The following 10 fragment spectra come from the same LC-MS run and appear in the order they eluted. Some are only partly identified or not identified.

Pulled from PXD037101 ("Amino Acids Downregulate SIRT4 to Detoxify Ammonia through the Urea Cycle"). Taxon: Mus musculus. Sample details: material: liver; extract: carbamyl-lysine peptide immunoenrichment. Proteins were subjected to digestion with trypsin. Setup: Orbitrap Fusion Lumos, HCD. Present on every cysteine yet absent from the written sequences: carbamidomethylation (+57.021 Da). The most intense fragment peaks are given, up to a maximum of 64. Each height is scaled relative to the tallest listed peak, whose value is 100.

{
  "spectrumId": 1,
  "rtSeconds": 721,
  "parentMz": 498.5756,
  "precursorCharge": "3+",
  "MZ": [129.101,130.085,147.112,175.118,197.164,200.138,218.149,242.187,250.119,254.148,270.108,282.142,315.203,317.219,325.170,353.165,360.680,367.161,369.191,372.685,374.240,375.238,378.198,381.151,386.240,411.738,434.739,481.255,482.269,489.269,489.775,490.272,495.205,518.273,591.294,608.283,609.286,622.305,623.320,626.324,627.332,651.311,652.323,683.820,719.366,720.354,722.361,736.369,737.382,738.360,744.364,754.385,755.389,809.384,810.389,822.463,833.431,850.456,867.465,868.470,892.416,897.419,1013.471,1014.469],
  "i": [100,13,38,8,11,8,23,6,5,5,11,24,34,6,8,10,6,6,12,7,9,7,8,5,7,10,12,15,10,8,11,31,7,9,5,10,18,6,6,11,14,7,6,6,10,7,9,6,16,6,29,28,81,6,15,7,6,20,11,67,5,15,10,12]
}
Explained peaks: [(175.12, "y1"), (200.14, "b2"), (367.16, "b8-NH3 2+"), (372.69, "y6 2+"), (481.26, "b5"), (518.27, "y4"), (744.36, "y6"), (1013.47, "y9"), (1014.47, "y9 M+1")]
Suggested sequence: KASGHPGDPESQQR
Probability correct: 90%
Could also be: none found
Chemical formula: C60H96N22O23 | Organism: Mus musculus

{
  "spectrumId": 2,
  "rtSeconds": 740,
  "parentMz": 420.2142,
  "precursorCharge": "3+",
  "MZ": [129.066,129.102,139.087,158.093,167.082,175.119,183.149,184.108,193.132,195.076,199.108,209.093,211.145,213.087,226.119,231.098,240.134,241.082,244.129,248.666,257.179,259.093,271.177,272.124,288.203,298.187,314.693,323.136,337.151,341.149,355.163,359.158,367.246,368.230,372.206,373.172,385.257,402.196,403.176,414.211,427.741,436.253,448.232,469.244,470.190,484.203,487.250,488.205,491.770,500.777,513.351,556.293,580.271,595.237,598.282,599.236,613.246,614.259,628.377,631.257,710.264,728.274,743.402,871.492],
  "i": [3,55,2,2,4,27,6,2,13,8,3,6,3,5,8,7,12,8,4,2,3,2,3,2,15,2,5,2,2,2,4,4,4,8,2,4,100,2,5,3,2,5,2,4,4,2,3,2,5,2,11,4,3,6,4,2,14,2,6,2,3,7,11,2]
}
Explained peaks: [(158.09, "y1-NH3"), (175.12, "y1"), (183.15, "internal-PI-CO"), (193.13, "y3 2+"), (211.15, "internal-PI"), (231.10, "a2"), (241.08, "b2-H2O"), (244.13, "internal-KD"), (248.67, "y4-NH3 2+"), (257.18, "y4 2+"), (259.09, "b2"), (271.18, "y2-NH3"), (288.20, "y2"), (314.69, "y5 2+"), (355.16, "internal-EKD-H2O"), (359.16, "internal-KDD"), (367.25, "y3-H2O"), (368.23, "y3-NH3"), (372.21, "y6 2+"), (373.17, "internal-EKD"), (385.26, "y3"), (414.21, "prec-H2O 3+"), (427.74, "y7-NH3 2+"), (436.25, "y7 2+"), (487.25, "internal-KDDK"), (491.77, "y8-H2O 2+"), (500.78, "y8 2+"), (513.35, "y4"), (556.29, "y9-H2O 2+"), (613.25, "b5-H2O"), (628.38, "y5"), (631.26, "b5"), (728.27, "b6-H2O"), (743.40, "y6"), (871.49, "y7")]
Suggested sequence: EEEKDDKPIR
Probability correct: 99%
Could also be: none found
Chemical formula: C52H87N15O21 | Organism: Mus musculus

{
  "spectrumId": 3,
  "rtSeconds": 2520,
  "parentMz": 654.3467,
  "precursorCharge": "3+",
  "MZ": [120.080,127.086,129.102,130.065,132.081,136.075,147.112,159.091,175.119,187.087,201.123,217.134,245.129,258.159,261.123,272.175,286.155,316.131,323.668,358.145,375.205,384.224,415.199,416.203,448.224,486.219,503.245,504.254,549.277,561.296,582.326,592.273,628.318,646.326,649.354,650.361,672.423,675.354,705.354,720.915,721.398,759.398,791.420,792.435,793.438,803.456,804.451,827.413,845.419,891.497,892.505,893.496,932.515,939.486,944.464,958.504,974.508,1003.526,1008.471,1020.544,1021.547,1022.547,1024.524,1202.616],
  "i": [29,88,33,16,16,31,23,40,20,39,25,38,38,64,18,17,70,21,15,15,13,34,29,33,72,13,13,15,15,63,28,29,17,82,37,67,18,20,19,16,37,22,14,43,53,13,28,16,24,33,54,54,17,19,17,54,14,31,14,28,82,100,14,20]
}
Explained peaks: [(120.08, "immonium F"), (129.10, "y1-H2O"), (147.11, "y1"), (323.67, "y6 2+"), (384.22, "y4-CH4SO"), (448.22, "y4"), (549.28, "y5"), (582.33, "y6-CH4SO"), (628.32, "y6-H2O"), (646.33, "y6"), (649.35, "b11-H2O 2+"), (759.40, "y7"), (827.41, "b7-H2O"), (845.42, "b7"), (958.50, "b8"), (1003.53, "y9"), (1202.62, "b10")]
Suggested sequence: KLVEQCSLPFLPTPM(ox)GK
Probability correct: 90%
Could also be: none found
Chemical formula: C88H145N21O25S2 | Organism: Mus musculus

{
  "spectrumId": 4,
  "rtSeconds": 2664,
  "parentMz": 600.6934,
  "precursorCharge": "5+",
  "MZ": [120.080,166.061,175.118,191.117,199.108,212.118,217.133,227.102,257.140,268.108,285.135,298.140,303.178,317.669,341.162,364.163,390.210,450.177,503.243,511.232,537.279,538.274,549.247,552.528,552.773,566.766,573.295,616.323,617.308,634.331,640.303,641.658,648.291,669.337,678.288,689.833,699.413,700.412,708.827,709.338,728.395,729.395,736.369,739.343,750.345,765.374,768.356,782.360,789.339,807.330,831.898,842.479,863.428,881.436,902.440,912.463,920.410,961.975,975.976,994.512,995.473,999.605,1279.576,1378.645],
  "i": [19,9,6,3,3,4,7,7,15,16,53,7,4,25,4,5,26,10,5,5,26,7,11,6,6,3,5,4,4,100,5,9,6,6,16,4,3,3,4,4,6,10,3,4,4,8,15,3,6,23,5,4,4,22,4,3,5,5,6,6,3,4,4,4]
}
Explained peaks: [(120.08, "immonium F"), (175.12, "y1"), (199.11, "internal-PE-CO"), (227.10, "internal-PE"), (257.14, "a2"), (285.14, "b2"), (298.14, "internal-PEA"), (303.18, "y3"), (317.67, "y6 2+"), (364.16, "internal-HPE"), (390.21, "y4"), (511.23, "b4"), (537.28, "y5"), (616.32, "y6-H2O"), (617.31, "y6-NH3"), (634.33, "y6"), (640.30, "b11 2+"), (648.29, "b5"), (669.34, "y12 2+"), (708.83, "b12 2+"), (739.34, "internal-PEHFLD"), (765.37, "y7"), (782.36, "b13 2+"), (831.90, "b14 2+"), (1279.58, "b11")]
Suggested sequence: FHPEHFLDAQGHFVKPEAFMPFSAGR
Probability correct: 99%
Could also be: none found
Chemical formula: C141H195N37O35S

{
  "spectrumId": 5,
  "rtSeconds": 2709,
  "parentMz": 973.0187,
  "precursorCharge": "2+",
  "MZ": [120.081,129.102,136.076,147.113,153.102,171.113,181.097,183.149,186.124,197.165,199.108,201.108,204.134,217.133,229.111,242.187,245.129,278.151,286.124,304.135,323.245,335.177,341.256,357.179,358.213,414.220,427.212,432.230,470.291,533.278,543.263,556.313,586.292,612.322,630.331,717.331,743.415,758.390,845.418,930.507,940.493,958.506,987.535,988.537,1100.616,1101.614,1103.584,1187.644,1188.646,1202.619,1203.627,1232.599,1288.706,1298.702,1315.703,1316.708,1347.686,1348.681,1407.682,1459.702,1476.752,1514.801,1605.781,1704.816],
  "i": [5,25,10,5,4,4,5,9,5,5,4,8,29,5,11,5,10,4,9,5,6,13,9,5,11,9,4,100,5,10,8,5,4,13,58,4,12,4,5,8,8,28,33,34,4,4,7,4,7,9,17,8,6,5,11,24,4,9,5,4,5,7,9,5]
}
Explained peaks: [(120.08, "immonium F"), (129.10, "y1-H2O"), (147.11, "y1"), (171.11, "internal-PT-CO"), (181.10, "internal-PT-H2O"), (186.12, "y2-H2O"), (199.11, "internal-PT"), (204.13, "y2"), (217.13, "internal-PF-CO"), (242.19, "b2"), (245.13, "internal-PF"), (286.12, "internal-PMG"), (323.25, "b3-H2O"), (335.18, "y3"), (341.26, "b3"), (357.18, "internal-VEQ"), (358.21, "internal-LPF"), (414.22, "y4-H2O"), (432.23, "y4"), (470.29, "b4"), (533.28, "y5"), (556.31, "internal-PFLPT"), (612.32, "y6-H2O"), (630.33, "y6"), (743.42, "y7"), (758.39, "b6"), (845.42, "b7"), (930.51, "a8"), (940.49, "b8-H2O"), (958.51, "b8"), (987.54, "y9"), (988.54, "y9 M+1"), (1100.62, "y10"), (1101.61, "y10 M+1"), (1187.64, "y11"), (1202.62, "b10"), (1298.70, "b11-NH3"), (1315.70, "b11"), (1347.69, "y12")]
Suggested sequence: KLVEQCSLPFLPTPMGK
Probability correct: 99%
Could also be: none found
Chemical formula: C88H145N21O24S2 | Organism: Mus musculus

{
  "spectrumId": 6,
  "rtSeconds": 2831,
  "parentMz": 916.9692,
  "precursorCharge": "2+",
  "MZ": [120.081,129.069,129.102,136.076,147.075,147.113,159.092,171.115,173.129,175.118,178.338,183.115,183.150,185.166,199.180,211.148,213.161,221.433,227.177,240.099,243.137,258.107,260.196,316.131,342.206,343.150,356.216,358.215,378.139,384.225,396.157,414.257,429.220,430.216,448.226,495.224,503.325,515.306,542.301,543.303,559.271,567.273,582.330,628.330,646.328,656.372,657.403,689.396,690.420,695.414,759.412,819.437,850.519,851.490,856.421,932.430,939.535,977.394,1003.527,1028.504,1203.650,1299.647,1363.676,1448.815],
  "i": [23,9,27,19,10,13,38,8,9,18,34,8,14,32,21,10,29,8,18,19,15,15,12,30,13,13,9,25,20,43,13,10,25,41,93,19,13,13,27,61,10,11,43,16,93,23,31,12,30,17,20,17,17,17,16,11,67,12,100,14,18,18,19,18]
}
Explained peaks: [(120.08, "immonium F"), (129.10, "y1-H2O"), (147.11, "y1"), (185.17, "a2"), (213.16, "b2"), (342.21, "b3"), (358.22, "internal-LPF"), (384.23, "y4-CH4SO"), (430.22, "y4-H2O"), (448.23, "y4"), (582.33, "y6-CH4SO"), (646.33, "y6"), (695.41, "y7-CH4SO"), (759.41, "y7"), (939.54, "y9-CH4SO"), (1003.53, "y9"), (1203.65, "y11"), (1363.68, "y12")]
Suggested sequence: LVEQCSLPFLPTPM(ox)GK
Probability correct: 99%
Could also be: none found
Chemical formula: C82H133N19O24S2 | Organism: Mus musculus

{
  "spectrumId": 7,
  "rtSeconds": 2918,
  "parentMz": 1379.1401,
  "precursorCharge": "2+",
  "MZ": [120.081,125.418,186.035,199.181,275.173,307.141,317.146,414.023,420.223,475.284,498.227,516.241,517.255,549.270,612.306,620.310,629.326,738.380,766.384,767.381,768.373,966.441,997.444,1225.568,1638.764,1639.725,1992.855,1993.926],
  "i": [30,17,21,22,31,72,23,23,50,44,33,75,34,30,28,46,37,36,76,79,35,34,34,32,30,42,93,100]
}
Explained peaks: [(120.08, "immonium F"), (307.14, "y2"), (317.15, "b4"), (420.22, "y3"), (498.23, "b6-H2O"), (516.24, "b6"), (549.27, "y4"), (612.31, "b7-NH3"), (620.31, "y5"), (629.33, "b7"), (766.38, "b8"), (767.38, "y6")]
Suggested sequence: SSAAQAIHPGYGFLSENMEFAELCK
Probability correct: 90%
Could also be: none found
Chemical formula: C121H181N31O39S2 | Organism: Mus musculus

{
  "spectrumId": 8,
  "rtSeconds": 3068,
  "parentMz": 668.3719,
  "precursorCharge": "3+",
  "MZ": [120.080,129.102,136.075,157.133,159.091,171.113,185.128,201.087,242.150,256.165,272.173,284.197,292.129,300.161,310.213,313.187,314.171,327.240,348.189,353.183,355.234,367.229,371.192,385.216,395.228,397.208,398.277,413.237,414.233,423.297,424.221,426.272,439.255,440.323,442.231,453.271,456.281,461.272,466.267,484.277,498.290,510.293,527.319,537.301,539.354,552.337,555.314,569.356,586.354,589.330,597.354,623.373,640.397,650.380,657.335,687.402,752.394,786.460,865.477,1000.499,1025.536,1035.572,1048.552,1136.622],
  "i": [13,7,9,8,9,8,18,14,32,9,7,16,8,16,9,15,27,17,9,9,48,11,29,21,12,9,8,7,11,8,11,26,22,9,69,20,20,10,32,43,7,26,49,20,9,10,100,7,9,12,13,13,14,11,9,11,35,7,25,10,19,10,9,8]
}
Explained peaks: [(129.10, "y1-H2O"), (136.08, "immonium Y"), (159.09, "immonium W"), (272.17, "a2"), (348.19, "y3"), (461.27, "y4"), (589.33, "y5"), (657.34, "b5"), (752.39, "y6"), (865.48, "y7"), (1025.54, "b9"), (1035.57, "y9"), (1136.62, "y10")]
Suggested sequence: LWNKDPLTGILYQINSK
Probability correct: 90%
Could also be: none found
Chemical formula: C93H147N23O26 | Organism: Mus musculus

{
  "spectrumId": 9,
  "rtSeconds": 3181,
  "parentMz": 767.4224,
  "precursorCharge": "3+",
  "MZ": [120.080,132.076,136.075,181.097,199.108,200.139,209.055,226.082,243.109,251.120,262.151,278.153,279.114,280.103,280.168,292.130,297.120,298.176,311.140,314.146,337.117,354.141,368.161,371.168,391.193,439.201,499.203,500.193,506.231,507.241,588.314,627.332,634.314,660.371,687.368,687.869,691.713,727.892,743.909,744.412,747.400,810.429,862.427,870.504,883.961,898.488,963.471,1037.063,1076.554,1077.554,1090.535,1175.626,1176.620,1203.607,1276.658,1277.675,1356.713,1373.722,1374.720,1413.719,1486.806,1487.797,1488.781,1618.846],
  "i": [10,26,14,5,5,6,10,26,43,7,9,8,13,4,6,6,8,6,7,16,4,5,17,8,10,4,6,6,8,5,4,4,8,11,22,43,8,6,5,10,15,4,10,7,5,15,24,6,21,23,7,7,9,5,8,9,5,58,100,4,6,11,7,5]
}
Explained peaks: [(136.08, "immonium Y"), (200.14, "a2"), (278.15, "y2"), (691.71, "y19 3+"), (1037.06, "y19 2+"), (1090.54, "y9")]
Suggested sequence: NLPPGPTPLPIIGNYHLIDMK
Probability correct: 90%
Could also be: none found
Chemical formula: C107H170N26O28S
Further peaks fit a co-eluting peptide: NQAGYFMLPTVITDIKDESR [z=3] - b2 243.11, y2 262.15, b3 314.15, b4 371.17, y3 391.19, y5 634.31, y6 747.40, y7 862.43, y8 963.47, y9 1076.55, y10 1175.63, y12 1373.72, y13 1486.81

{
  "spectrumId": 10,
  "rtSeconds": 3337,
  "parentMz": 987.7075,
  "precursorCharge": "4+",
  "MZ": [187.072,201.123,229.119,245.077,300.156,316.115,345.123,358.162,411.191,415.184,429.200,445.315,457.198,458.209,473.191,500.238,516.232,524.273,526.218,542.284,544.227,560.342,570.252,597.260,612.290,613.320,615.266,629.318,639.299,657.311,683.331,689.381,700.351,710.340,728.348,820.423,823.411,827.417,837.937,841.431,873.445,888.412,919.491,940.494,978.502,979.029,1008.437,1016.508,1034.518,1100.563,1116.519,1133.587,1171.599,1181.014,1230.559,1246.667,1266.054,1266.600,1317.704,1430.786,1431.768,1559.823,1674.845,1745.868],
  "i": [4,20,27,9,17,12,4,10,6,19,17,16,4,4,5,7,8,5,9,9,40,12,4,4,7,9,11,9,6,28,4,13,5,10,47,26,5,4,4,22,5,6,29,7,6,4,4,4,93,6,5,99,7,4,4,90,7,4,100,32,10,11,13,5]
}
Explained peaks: [(345.12, "b3"), (458.21, "b4"), (1008.44, "y9"), (1116.52, "y19 2+"), (1181.01, "y20 2+"), (1230.56, "y21 2+"), (1266.05, "y22 2+")]
Suggested sequence: SPCIVFADADLDIAVEFAHHGVFYHQGQCCVAASR
Probability correct: 60%
Could also be: something unlisted (40%)